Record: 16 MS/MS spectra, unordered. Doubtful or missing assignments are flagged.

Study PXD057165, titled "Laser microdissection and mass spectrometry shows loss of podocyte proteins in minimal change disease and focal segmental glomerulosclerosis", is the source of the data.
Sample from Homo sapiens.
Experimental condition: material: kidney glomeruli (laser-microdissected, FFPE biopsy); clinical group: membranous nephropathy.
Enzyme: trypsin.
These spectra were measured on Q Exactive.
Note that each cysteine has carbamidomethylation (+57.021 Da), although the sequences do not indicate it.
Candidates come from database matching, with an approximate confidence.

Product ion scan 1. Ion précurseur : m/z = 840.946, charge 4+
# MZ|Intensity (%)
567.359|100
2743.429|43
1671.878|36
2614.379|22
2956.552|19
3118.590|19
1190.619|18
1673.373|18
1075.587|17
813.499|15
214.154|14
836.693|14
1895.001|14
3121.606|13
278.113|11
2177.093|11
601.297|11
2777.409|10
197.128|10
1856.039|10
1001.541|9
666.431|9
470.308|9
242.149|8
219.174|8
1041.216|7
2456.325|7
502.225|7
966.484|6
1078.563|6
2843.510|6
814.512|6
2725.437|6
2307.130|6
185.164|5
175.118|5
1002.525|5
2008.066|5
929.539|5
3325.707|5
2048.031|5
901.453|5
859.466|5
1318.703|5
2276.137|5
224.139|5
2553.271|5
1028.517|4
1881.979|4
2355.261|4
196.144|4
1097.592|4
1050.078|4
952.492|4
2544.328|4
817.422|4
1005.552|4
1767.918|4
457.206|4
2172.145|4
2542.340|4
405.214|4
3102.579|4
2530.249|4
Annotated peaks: no assignments
Top candidate: no peptide assigned

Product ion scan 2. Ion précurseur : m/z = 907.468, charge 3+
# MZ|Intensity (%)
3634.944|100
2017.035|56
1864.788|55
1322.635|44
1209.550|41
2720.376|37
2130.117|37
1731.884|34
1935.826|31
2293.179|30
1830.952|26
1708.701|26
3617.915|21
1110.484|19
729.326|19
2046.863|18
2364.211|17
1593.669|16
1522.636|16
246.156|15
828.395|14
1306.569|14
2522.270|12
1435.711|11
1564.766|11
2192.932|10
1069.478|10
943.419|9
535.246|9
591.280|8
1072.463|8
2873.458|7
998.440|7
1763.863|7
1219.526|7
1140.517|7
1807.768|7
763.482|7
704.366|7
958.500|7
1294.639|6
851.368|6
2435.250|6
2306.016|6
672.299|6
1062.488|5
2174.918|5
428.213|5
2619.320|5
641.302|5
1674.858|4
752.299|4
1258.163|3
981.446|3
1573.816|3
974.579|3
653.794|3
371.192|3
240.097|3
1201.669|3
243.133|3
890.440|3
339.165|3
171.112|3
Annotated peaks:
y15 1573.816
y16 +T 1674.858
y17 +G 1731.884
y18 +V 1830.952
y19 +W 2017.035
y20 +L 2130.117
y21 +Y 2293.179
y22 +A 2364.211
y23 +A 2435.250
y24 +S 2522.270
y25 +P 2619.320
b5 428.213
b6 +Y 591.280
b7 +L 704.366
b8 +W 890.440
b4-H2O 339.165
a2 171.112
parent 2720.376
int. QEL 371.192
Top candidate: TPSAAYLWVGTGASEAEK(+14.02)TGAQELLR (confidence 25%) or TPSAAYLWVGTGASEAEKTGAQE(+14.02)LLR (confidence 5%) or TPSAAYLWVGTGASEAE(+14.02)KTGAQELLR (confidence 5%)

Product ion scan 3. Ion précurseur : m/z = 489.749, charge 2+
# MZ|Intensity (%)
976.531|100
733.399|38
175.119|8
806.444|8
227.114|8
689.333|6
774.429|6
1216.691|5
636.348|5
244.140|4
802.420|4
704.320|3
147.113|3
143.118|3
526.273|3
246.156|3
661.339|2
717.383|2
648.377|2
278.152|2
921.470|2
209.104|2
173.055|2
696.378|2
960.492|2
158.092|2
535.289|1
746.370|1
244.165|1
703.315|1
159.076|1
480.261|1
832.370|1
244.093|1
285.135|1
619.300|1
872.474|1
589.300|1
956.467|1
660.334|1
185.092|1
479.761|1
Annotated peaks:
y1 +K 147.113
y4 +K(+14.02)MD 535.289
y5 +L 648.377
y7 +AS 806.444
y8 +D 921.470
b2 +GD 173.055
b3 +A 244.093
Top candidate: GDASLK(+14.02)MDK (confidence 30%) or GDASLKMD(+14.02)K (confidence 5%)

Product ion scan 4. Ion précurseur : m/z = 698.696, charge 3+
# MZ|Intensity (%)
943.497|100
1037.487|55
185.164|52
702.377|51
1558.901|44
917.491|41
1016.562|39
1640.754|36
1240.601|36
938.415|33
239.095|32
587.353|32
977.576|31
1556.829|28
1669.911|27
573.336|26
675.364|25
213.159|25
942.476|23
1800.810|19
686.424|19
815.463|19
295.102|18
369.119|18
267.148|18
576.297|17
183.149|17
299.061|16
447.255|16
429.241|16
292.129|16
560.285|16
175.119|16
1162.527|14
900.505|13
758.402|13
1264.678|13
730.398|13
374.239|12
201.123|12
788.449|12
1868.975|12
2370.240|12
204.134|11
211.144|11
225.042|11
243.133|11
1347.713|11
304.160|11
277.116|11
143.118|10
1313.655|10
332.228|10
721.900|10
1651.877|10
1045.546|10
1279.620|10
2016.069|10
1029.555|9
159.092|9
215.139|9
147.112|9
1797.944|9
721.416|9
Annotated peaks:
y1 +R 175.119
y5 587.353
y6 +N(+0.98) 702.377
y7 +I 815.463
b9 938.415
b10 +V 1037.487
b12 +LE 1279.620
Top candidate: SGLLHEGDEVLEIN(+0.98)GIEIR (confidence 90%)
Elemental formula: C90H148N24O33
Monoisotopic mass: 2093.0641 Da
Bonds covered: 6 of 18
Source protein: Protein PALS1 (PALS1, Q8N3R9)
Location: 292-310
Species: Homo sapiens

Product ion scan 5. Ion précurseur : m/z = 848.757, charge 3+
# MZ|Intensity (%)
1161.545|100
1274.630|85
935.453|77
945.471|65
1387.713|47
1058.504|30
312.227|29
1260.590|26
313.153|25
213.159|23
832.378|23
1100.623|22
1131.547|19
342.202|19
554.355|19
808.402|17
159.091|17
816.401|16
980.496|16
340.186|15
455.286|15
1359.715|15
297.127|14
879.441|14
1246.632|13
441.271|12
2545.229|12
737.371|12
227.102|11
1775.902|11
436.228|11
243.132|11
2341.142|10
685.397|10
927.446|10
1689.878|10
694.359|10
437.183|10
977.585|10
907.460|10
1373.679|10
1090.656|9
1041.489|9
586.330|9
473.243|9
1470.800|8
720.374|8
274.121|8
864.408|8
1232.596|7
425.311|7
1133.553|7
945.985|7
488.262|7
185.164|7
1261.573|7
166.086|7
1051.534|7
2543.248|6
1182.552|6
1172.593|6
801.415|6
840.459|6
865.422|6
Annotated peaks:
y4 488.262
y7 +AQE 816.401
y9 +NQ 1058.504
b8 832.378
b9 +I 945.471
b9 2+ 473.243
b10 +W 1131.547
b11 +E 1260.590
b12 +L 1373.679
b20 2341.142
y9-NH3 1041.489
a11 1232.596
int. DLI 342.202
immonium W 159.091
Top candidate: SMGGK(+14.02)EDLIWELLNQAQEHFGK (confidence 25%) or SMGGKE(+14.02)DLIWELLNQAQEHFGK (confidence 5%)

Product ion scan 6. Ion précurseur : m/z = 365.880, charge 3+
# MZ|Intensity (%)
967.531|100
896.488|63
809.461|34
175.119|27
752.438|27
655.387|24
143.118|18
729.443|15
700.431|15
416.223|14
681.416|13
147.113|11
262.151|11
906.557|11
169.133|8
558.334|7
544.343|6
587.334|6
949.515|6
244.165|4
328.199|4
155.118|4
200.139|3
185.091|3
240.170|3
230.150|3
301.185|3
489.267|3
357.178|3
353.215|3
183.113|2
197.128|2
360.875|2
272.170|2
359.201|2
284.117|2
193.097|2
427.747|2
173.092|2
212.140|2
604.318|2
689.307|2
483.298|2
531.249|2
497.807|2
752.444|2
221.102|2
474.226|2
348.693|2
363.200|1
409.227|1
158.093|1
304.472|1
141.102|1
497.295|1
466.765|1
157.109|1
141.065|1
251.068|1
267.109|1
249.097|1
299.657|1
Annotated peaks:
y1 +R 175.119
y2 +S 262.151
y3 +P 359.201
y4 +G 416.223
y5 +K(+14.02) 558.334
y6 +P 655.387
y6 2+ 328.199
y7 +P 752.444
y8 +G 809.461
y9 +S 896.488
y10 +A 967.531
b2 +KA 200.139
y1-H2O 157.109
y1-NH3 158.093
y10-H2O 949.515
b2-NH3 183.113
b9-NH3 2+ 409.227
int. PS 185.091
int. PK(+14.02) 240.170
Top candidate: KASGPPK(+14.02)GPSR (confidence 90%)
Elemental formula: C47H82N16O14
Monoisotopic mass: 1094.6196 Da
Bonds covered: 10 of 10
Source protein: Cysteine-rich protein 2 (CRIP2, P52943)
Location: 102-112
Species: Homo sapiens

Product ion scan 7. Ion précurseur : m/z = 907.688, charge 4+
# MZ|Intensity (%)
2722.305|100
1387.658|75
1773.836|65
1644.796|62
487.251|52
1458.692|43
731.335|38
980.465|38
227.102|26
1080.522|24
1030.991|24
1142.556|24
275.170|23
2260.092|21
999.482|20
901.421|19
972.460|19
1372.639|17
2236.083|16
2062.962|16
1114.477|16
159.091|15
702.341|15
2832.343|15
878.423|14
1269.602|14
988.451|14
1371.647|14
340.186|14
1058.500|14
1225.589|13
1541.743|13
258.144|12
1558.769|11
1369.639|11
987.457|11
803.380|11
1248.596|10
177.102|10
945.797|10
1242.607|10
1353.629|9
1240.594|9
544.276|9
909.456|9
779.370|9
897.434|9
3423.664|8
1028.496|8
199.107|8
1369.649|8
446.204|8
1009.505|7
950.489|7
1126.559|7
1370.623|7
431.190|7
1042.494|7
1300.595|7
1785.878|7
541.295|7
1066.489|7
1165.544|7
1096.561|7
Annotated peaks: no assignments
Top candidate: unassigned

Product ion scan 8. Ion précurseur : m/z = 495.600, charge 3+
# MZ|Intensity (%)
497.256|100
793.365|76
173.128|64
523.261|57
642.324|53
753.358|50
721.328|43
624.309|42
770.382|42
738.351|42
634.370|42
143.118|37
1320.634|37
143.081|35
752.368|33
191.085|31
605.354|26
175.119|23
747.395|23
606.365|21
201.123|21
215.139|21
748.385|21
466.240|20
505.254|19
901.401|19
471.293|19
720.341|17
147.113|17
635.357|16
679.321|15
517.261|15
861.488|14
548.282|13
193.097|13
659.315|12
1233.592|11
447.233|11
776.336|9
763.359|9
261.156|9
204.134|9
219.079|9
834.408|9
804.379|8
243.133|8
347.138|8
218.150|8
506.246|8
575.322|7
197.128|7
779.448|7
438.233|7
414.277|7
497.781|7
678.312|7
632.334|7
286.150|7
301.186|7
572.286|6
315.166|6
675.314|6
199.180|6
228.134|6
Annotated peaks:
y1 +R 175.119
y3 +YQ 466.240
y4 +G 523.261
y5 +T 624.309
y6 +N 738.351
b3 +SK(+14.02)A 301.186
b5 +IG 471.293
b8 +YLN 861.488
y2-NH3 286.150
y4-H2O 505.254
y6-H2O 720.341
y6-NH3 721.328
y7-NH3 834.408
Top candidate: SK(+14.02)AIGYLNTGYQR (confidence 85%)
Elemental formula: C66H105N19O20
Monoisotopic mass: 1483.7783 Da
Bonds covered: 7 of 12
Source protein: Alpha-2-macroglobulin (A2M, P01023)
Location: 1002-1014
Species: Homo sapiens

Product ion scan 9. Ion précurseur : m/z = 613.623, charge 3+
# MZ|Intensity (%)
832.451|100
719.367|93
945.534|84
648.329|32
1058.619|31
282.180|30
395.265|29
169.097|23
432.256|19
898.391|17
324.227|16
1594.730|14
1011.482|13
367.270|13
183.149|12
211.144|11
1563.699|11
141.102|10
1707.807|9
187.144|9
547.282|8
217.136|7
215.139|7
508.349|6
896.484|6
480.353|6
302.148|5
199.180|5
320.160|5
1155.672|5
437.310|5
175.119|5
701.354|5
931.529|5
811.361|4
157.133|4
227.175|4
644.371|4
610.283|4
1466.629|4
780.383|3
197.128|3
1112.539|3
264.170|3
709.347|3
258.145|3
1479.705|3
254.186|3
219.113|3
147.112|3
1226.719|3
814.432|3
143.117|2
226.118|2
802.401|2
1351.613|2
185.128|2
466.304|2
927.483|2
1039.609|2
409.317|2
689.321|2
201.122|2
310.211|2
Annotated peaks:
y1 +K 147.112
y13 1479.705
y14 +D 1594.730
y15 +L 1707.807
b12 1351.613
b14 +PD 1563.699
y2-H2O 258.145
a2 217.136
Top candidate: MLDAEDIVNTARPDEK plus a sodium ion in place of a proton (+21.982 Da), site not determined (confidence 35%)

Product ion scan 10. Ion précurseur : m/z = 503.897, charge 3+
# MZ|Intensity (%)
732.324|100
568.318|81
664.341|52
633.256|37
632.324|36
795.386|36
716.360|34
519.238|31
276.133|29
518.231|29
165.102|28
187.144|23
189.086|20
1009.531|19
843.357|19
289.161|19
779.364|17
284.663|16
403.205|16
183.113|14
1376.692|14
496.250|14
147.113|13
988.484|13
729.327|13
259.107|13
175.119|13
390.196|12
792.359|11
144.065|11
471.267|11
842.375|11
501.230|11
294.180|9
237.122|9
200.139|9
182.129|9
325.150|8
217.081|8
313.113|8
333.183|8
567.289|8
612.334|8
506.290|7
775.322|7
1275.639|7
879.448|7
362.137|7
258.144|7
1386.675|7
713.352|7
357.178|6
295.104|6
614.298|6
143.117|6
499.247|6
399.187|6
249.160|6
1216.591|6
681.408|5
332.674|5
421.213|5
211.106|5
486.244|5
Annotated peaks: no assignments
Top candidate: no reliable match

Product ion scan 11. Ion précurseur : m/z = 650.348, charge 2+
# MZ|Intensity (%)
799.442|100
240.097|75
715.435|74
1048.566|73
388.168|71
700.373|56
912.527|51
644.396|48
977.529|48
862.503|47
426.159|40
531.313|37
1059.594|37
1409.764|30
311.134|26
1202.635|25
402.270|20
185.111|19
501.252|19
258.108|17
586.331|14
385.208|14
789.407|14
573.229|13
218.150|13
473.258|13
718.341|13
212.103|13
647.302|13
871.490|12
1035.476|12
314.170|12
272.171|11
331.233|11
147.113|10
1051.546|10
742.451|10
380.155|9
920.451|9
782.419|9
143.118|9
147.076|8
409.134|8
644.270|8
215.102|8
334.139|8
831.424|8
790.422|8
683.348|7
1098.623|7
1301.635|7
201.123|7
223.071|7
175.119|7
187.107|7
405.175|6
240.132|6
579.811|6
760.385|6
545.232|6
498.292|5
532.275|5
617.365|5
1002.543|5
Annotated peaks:
y1 +R 175.119
y2 +P 272.171
y4 +KM 531.313
y5 +L 644.396
y6 +A 715.435
b3 +GEA 258.108
b3-H2O 240.097
Top candidate: GEAPEVALKMPR via the M+2 peak (confidence 90%)
Elemental formula: C56H96N16O17S
Monoisotopic mass: 1296.6860 Da
Bonds covered: 6 of 11
Source protein: Periaxin (PRX, Q9BXM0)
Location: 348-359
Species: Homo sapiens

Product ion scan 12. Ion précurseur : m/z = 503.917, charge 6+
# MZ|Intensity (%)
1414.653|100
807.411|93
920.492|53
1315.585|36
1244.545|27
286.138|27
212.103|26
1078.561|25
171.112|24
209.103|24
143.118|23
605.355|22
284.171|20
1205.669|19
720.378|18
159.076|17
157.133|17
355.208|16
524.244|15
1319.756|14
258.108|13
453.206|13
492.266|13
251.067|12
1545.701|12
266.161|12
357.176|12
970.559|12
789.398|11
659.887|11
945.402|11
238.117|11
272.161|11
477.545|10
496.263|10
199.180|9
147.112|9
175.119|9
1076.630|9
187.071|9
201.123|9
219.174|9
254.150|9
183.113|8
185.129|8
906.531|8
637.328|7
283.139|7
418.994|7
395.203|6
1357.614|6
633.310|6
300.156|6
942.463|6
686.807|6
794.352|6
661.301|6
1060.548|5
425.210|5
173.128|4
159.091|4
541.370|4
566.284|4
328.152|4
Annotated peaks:
y1 +K 147.112
y2 +H 284.171
y3 +A 355.208
y4 +H 492.266
y5 +L 605.355
y6 +D 720.378
y7 +S 807.411
y8 +L 920.492
y9 2+ +A 496.263
y10 +S 1078.561
b2 +VA 171.112
b3 +D 286.138
b4 +A 357.176
b14 1414.653
b15 +M 1545.701
y2-H2O 266.161
y7-H2O 789.398
y7-H2O 2+ 395.203
y10-H2O 1060.548
a2 143.118
int. AL-CO 157.133
int. SA 159.076
int. LS-CO 173.128
int. LS-H2O 183.113
int. AL 185.129
int. AD 187.071
int. LS 201.123
int. AH 209.103
int. PN 212.103
int. ALS-H2O 254.150
int. ADA 258.108
int. ALS 272.161
int. PNA 283.139
int. DAL 300.156
int. SDLH 453.206
Top candidate: VADALTNAVAHVDDMPNALSALSDLHAHK plus a sodium ion in place of a proton (+21.982 Da), site not determined (confidence 90%)
Source protein: Hemoglobin subunit alpha (HBA1, P69905)
Location: 63-91
Species: Homo sapiens

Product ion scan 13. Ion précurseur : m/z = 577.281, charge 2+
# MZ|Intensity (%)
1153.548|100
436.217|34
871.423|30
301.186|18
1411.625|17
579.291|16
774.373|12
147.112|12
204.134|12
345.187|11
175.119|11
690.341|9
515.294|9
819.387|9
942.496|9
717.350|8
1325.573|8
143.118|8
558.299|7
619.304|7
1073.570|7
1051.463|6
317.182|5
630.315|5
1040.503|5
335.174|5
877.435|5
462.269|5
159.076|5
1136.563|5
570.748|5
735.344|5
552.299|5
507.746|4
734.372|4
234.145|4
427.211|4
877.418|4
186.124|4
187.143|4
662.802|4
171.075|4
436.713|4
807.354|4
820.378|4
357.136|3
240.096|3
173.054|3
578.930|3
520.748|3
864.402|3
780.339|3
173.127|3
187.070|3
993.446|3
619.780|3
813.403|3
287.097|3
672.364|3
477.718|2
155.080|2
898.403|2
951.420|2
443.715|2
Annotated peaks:
y1 +K 147.112
y2 +G 204.134
y3 +M 335.174
y7 735.344
y8 +K(+14.02) 877.435
b5 619.304
b6 +A 690.341
b7 +E 819.387
y2-H2O 186.124
parent 1153.548
Top candidate: FEK(+14.02)EAAEMGK (confidence 40%)

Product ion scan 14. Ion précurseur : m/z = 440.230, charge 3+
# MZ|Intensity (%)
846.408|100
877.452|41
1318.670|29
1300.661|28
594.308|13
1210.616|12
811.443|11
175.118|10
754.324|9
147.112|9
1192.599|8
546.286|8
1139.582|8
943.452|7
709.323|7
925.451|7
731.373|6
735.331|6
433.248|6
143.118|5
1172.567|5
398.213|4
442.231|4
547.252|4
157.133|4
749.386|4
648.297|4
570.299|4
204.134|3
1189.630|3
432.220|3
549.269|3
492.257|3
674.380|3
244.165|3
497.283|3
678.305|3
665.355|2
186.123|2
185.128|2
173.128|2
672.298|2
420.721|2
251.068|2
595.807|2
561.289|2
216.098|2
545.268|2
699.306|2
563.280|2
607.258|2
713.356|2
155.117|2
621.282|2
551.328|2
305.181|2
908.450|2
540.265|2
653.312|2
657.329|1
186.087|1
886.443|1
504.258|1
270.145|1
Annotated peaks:
y1 +K 147.112
y2 +G 204.134
y3 +T 305.181
y6 +HGA 570.299
y7 +S 657.329
y12 1189.630
b5 563.280
b7 +VS 749.386
b8 +H 886.443
b9 +G 943.452
b12 +ATG 1172.567
y2-H2O 186.123
b5-H2O 545.268
b7-H2O 731.373
b9-H2O 925.451
b11-H2O 2+ 549.269
parent 1318.670
Top candidate: EGAK(+14.02)YVSHGATGK (confidence 35%)

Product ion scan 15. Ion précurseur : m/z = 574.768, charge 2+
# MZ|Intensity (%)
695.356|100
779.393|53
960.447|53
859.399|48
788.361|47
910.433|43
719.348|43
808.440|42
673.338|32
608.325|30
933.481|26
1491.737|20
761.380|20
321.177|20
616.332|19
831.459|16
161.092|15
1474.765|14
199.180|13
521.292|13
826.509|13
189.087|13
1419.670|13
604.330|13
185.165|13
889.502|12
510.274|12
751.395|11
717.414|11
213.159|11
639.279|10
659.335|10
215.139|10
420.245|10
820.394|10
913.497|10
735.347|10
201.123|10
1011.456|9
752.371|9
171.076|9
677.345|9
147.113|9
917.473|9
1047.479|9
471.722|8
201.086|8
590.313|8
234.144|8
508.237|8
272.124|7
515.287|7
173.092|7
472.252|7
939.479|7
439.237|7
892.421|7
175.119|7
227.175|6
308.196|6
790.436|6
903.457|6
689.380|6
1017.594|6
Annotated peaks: no assignments
Top candidate: not identified

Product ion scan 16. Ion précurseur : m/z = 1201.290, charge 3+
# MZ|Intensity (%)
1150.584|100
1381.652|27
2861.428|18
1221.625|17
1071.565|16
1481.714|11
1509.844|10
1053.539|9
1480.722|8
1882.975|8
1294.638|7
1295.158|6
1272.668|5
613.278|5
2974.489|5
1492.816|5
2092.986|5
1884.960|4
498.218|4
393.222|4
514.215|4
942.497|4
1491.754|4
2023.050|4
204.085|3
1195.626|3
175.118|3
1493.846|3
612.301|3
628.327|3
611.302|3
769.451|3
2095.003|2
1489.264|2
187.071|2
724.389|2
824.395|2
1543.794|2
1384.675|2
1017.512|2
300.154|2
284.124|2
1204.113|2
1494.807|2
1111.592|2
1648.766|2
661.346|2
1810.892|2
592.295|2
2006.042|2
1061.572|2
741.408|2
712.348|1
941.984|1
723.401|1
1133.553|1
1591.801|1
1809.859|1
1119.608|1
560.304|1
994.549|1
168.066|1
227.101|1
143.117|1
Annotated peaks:
y1 +R 175.118
y3 +FA 393.222
y9 1053.539
y10 +P 1150.584
y11 +A 1221.625
y12 +C 1381.652
y13 +V 1480.722
y16 +TEV 1809.859
y19 +PAD 2092.986
y27 2861.428
y28 +I 2974.489
b6 628.327
b7 +I 741.408
b15 1509.844
b20 2023.050
b21 2+ +V 1061.572
y10-NH3 1133.553
b5-NH3 498.218
b6-NH3 611.302
b7-H2O 723.401
b7-NH3 724.389
b10-H2O 994.549
b15-NH3 1492.816
b20-NH3 2006.042
parent-NH3 3+ 1195.626
int. GE 187.071
int. PAD 284.124
int. LGE 300.154
int. PADTE 514.215
int. PADTEV 613.278
y13 M+1 1481.714
Top candidate: QSLGELIGTLNAAK(+14.02)VPADTEVVCAPPTAYIDFAR (confidence 35%)